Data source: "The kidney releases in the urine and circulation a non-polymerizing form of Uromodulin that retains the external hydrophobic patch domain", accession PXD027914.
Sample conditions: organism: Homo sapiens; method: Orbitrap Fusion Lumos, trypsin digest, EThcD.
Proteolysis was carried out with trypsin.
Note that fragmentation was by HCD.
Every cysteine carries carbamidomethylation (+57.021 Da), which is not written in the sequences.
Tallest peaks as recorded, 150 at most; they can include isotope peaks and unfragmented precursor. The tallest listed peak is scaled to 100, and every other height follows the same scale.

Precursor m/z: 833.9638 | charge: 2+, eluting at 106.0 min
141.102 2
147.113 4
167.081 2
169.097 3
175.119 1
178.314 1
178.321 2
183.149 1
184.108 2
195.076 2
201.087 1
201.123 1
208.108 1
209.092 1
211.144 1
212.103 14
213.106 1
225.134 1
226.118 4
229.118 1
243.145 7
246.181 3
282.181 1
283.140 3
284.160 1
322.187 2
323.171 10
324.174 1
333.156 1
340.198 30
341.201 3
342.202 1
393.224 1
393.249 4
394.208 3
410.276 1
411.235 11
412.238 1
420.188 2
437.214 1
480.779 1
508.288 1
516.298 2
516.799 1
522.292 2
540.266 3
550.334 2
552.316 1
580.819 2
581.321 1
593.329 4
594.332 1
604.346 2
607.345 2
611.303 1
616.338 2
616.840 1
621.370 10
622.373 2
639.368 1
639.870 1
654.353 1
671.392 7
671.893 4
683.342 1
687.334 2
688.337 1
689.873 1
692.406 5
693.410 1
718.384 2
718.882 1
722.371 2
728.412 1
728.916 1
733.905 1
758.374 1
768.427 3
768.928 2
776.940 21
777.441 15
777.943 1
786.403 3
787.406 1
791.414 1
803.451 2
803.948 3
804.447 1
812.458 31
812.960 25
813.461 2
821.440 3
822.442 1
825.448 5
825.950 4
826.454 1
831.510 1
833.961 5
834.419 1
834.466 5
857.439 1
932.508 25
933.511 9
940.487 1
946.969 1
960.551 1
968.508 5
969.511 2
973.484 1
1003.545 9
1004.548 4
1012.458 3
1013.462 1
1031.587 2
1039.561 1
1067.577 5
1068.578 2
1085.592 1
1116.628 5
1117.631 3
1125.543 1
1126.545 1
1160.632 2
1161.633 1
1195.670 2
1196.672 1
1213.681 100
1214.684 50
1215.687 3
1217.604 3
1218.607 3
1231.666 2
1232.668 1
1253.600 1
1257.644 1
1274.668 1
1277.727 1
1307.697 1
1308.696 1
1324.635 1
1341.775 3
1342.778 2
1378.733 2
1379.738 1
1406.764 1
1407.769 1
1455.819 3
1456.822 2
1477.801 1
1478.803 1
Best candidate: (carb)-APNKPLAPLEAEFVK
Confidence in the match: 0.85
Modified residues: carbamylation on the N-terminus; Formula: C77H123N19O22; Calculated monoisotopic mass: 1665.9090 Da; Precursor mass error: +2.4 ppm; Share of listed intensity explained: 67%; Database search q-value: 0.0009; Measured neutral mass: 1665.913 Da
Fragment ions:
| m/z | ion |
|---|---|
| 147.113 | y1+ |
| 246.181 | y2+ |
| 393.249 | y3+ |
| 522.292 | y4+ |
| 593.329 | y5+ |
| 722.371 | y6+ |
| 932.508 | y8+ |
| 1003.545 | y9+ |
| 1116.628 | y10+ |
| 1213.681 | y11+ |
| 607.345 | y11++ |
| 1341.775 | y12+ |
| 671.392 | y12++ |
| 1455.819 | y13+ |
| 728.412 | y13++ |
| 776.940 | y14++ |
| 212.103 | b2+ |
| 1274.668 | b12+ |
| 1195.670 | y11-H2O+ |
| 768.427 | y14-NH3++ |
| 437.214 | b4-NH3+ |
| 718.384 | b7-NH3+ |
| 1257.644 | b12-NH3+ |
| 184.108 | a2+ |
| 825.448 | precursor-NH3++ |
| 833.961 | precursor++ |
| 141.102 | internal AP-CO |
| 169.097 | internal AP |
| 183.149 | internal PL-CO |
| 201.087 | internal EA |
| 211.144 | internal PL |
| 243.145 | internal NK |
| 282.181 | internal PLA |
| 340.198 | internal PNK |
| 410.276 | internal KPLA |
| 540.266 | internal PLEAE |
| 550.334 | internal PNKPL |
| 621.370 | internal PNKPLA |
| 687.334 | internal PLEAEF |
| 213.106 | b2+ isotope |
| 341.201 | internal PNK isotope |
| 342.202 | internal PNK 2nd isotope |
| 594.332 | y5+ isotope |
| 622.373 | internal PNKPLA isotope |
| 671.893 | y12++ isotope |
| 688.337 | internal PLEAEF isotope |
| 728.916 | y13++ isotope |
| 768.928 | y14-NH3++ isotope |
| 777.441 | y14++ isotope |
| 777.943 | y14++ 2nd isotope |
| 825.950 | precursor-NH3++ isotope |
| 826.454 | precursor-NH3++ 2nd isotope |
| 834.466 | precursor++ isotope |
| 933.511 | y8+ isotope |
| 1004.548 | y9+ isotope |
| 1117.631 | y10+ isotope |
| 1196.672 | y11-H2O+ isotope |
| 1214.684 | y11+ isotope |
| 1215.687 | y11+ 2nd isotope |
| 1342.778 | y12+ isotope |
| 1456.822 | y13+ isotope |